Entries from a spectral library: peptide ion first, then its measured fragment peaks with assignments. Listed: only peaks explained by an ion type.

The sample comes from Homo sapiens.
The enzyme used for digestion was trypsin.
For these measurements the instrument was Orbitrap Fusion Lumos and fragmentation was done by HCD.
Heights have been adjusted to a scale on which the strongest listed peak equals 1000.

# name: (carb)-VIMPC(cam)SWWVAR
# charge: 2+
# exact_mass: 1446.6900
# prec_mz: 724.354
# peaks
143.082 = 257 (b1),
175.120 = 75 (y1),
228.171 = 45 (a2),
230.096 = 54 (PC(cam)-28 internal),
246.157 = 53 (y2),
256.166 = 557 (b2),
258.091 = 88 (PC(cam) internal),
345.124 = 56 (PC(cam)S internal),
345.225 = 47 (y3),
531.206 = 37 (PC(cam)SW internal),
531.256 = 171 (y8^2),
531.306 = 90 (y4),
717.285 = 26 (PC(cam)SWW internal),
717.386 = 66 (y5),
804.419 = 187 (y6),
964.449 = 172 (y7),
1044.480 = 37 (y8-17),
1061.503 = 1000 (y8),
1192.543 = 137 (y9),
1305.629 = 31 (y10)
Match probability: 0.85